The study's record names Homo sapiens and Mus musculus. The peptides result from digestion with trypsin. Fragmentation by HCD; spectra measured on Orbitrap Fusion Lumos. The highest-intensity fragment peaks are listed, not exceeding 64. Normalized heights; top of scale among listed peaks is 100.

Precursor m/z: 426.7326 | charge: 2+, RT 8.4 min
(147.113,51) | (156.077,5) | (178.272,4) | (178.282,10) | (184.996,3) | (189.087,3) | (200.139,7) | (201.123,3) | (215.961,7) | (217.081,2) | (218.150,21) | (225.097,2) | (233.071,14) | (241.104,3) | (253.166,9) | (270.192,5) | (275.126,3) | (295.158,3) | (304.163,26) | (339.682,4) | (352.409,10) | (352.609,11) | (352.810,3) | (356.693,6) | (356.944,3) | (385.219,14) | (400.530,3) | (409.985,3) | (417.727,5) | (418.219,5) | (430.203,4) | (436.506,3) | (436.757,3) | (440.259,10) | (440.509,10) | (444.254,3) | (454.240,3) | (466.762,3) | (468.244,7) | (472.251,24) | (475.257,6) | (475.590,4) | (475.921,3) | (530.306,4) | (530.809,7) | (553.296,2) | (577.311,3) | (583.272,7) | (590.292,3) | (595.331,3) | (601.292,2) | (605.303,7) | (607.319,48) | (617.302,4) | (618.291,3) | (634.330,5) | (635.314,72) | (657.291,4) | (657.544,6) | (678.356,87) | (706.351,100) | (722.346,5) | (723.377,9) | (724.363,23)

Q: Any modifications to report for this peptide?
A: None to report.

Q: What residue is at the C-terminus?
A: Lysine, written K.

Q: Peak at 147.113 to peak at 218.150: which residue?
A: That is a gap of 71.037, so it matches alanine (A) (residue mass 71.037).

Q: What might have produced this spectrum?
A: IRDSYAK
Match confidence: 99%

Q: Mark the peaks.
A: 147.11: y1, 200.14: y2-H2O, 201.12: y2-NH3, 218.15: y2, 253.17: b2-NH3, 270.19: b2, 385.22: b3, 417.73: p-H2O++, 418.22: p-NH3++, 444.25: a4, 454.24: b4-H2O, 468.24: y4, 472.25: b4, 583.27: y5, 607.32: a5, 617.30: b5-H2O, 618.29: b5-NH3, 635.31: b5, 678.36: a6, 706.35: b6, 722.35: y6-NH3

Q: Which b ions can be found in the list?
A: b2, b3, b4, b5 and b6.

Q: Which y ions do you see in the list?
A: y1, y2, y4 and y5.

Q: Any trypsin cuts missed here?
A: It contains 1, located after R2.